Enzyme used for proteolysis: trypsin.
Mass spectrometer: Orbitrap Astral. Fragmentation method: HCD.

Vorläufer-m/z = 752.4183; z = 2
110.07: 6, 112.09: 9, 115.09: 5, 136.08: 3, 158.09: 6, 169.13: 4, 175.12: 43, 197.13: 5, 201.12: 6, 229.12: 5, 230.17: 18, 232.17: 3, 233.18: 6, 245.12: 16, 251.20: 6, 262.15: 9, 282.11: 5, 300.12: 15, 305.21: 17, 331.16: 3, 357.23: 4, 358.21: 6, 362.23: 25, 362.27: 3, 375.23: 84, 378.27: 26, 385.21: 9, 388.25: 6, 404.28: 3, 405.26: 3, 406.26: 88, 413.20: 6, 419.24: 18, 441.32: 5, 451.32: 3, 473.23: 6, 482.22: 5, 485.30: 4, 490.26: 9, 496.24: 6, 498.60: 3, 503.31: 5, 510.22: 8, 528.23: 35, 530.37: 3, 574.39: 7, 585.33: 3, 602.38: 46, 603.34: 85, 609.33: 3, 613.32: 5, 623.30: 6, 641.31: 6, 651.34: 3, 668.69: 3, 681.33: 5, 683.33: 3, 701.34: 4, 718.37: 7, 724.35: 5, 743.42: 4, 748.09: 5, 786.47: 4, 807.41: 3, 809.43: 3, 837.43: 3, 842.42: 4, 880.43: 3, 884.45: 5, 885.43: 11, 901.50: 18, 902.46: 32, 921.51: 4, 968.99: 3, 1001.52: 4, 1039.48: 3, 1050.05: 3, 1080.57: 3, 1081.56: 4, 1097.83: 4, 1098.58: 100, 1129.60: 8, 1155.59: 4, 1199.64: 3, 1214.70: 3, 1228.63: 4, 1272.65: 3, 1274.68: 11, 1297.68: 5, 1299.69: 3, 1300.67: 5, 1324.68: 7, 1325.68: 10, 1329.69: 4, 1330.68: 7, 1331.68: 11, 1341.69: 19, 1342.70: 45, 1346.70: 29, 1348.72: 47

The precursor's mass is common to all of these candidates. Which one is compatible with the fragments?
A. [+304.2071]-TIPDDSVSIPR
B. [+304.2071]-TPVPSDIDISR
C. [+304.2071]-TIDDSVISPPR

Choose B, [+304.2071]-TPVPSDIDISR.

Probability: 0.99
Labelled peaks: y1 (175.12), y2 (262.15), y3 (375.23), y4 (490.26), y5 (603.34), y6 (718.37), y8 (902.46), y9 (1001.52), y10 (1098.58), b1 (406.26), b2 (503.31), b3 (602.38), b5 (786.47), b6 (901.50), b8 (1129.60), y1-NH3 (158.09), y2-NH3 (245.12), y3-H2O (357.23), y3-NH3 (358.21), y4-NH3 (473.23), y5-H2O (585.33), y6-NH3 (701.34), y8-H2O (884.45), y8-NH3 (885.43), y10-H2O (1080.57), y10-NH3 (1081.56), b2-H2O (485.30), a1 (378.27), a3 (574.39), precursor-H2O++ (743.42), internal-PV-CO (169.13), internal-PV (197.13), internal-IS (201.12), internal-DI (229.12), internal-PSD-H2O (282.11), internal-PSD (300.12), internal-PSDI (413.20), internal-PVPSD (496.24), internal-PSDID (528.23), internal-PSDIDI (641.31), Imm-R-NH3 (112.09), intact tag (305.21)